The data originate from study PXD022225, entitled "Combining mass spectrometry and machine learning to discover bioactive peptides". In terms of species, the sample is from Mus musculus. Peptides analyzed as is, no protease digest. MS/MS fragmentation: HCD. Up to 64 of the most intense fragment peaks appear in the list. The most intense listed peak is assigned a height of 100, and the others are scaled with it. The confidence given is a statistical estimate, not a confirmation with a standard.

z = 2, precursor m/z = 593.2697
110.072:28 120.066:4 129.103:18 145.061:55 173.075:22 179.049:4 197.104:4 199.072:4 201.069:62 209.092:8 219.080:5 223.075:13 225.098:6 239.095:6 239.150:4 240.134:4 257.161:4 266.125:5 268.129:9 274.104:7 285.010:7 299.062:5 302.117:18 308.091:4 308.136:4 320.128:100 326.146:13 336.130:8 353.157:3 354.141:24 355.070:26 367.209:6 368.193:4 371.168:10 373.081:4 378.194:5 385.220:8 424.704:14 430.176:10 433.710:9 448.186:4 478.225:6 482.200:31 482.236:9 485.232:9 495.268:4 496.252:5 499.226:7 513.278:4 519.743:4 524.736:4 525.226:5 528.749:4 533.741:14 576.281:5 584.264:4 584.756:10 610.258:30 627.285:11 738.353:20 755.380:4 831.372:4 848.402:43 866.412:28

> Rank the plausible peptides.
- [+42.0106]-SSHQQKQPCT 99%

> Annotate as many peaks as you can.
110.072 imm(H), 120.066 y1+, 173.075 internal PC-CO, 197.104 internal SH-CO, 199.072 b2-H2O+, 201.069 internal PC, 223.075 y2+, 225.098 internal SH, 257.161 internal QK, 266.125 internal HQ, 302.117 y3-H2O+, 320.128 y3+, 326.146 a3+, 336.130 b3-H2O+, 353.157 internal SHQ, 354.141 b3+, 385.220 internal QQK, 424.704 b7-H2O++, 430.176 y4-H2O+, 433.710 b7++, 448.186 y4+, 482.200 b4+, 482.236 b8++, 485.232 y8++, 513.278 internal QQKQ, 519.743 y9-H2O++, 524.736 b9-H2O++, 525.226 b9-NH3++, 528.749 y9++, 533.741 b9++, 576.281 y5+, 584.264 prec-H2O++, 584.756 prec-NH3++, 610.258 b5+, 738.353 b6+, 848.402 b7-H2O+, 866.412 b7+

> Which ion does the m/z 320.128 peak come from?
The peak at m/z 320.128 is assigned to y3+, which represents the last 3 residues (PCT), charge 1+.